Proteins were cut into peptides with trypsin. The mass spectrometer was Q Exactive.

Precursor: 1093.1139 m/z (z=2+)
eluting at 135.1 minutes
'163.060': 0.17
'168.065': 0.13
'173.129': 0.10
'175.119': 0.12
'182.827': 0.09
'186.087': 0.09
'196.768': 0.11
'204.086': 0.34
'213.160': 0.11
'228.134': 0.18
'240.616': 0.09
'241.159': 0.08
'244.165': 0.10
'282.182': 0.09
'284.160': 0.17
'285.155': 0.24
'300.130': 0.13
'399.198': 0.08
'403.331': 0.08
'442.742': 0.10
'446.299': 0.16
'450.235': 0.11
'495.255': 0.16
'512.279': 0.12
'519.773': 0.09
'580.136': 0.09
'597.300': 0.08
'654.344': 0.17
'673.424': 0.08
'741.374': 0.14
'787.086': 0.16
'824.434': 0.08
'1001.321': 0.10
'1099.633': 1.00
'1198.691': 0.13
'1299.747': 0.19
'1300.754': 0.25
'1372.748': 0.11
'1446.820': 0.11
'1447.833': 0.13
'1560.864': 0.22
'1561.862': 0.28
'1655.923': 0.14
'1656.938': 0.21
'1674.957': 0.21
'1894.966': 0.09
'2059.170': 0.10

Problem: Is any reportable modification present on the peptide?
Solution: Nope.

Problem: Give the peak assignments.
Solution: y4 at 446.299, y6 at 673.424, y10 at 1099.633, y11 at 1198.691, y12 at 1299.747, y13 at 1446.820, y14 at 1560.864, b2 at 228.134, b3 at 285.155, b5 at 512.279, y15-H2O at 1655.923, b5-NH3 at 495.255, internal-GQ at 186.087, internal-VL at 213.160, internal-NGQ at 300.130, internal-NGQV at 399.198, internal-PLTDQV at 654.344, y12 isotope at 1300.754, y13 isotope at 1447.833, y14 isotope at 1561.862, y15-H2O isotope at 1656.938

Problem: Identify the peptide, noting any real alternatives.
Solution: LNGQVLNFTVPLTDQVSVIK (confident, 99%)

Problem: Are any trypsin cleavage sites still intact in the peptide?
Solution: None.

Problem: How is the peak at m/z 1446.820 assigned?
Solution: The signal at m/z 1446.820 corresponds to y13, namely the last 13 residues (FTVPLTDQVSVIK), charge 1+.